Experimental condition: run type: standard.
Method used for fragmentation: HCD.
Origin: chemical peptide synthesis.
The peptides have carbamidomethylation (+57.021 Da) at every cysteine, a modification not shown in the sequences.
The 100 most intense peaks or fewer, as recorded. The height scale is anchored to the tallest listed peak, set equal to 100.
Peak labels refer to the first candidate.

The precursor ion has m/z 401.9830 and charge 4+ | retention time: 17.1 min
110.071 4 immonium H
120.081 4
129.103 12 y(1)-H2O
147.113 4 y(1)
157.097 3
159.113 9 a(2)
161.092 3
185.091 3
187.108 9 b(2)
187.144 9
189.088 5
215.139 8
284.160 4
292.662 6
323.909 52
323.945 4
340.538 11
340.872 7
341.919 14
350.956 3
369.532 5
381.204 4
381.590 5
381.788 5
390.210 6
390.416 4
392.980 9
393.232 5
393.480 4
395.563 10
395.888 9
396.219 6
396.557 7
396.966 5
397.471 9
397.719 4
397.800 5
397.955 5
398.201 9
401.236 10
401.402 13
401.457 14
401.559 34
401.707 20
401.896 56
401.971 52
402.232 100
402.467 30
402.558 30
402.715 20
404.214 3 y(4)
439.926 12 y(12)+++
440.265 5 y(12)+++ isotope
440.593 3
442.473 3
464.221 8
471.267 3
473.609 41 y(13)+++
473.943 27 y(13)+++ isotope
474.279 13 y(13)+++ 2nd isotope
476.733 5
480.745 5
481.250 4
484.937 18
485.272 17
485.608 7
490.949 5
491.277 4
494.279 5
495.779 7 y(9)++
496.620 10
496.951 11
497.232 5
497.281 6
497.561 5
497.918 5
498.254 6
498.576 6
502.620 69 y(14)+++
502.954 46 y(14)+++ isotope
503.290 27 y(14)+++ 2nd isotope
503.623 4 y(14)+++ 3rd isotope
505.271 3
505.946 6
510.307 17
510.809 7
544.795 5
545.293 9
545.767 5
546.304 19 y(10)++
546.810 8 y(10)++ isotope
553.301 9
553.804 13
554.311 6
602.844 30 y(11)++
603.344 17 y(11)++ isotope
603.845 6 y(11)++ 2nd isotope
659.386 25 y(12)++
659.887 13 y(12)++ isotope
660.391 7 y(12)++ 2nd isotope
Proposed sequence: VSTLITHKAIHAGEK (prob. 99%)
PTMs: none
Elemental formula: C71H121N21O21
Precursor error: -1.1 ppm
Matched intensity: 33%
Measured neutral mass: 1603.903 Da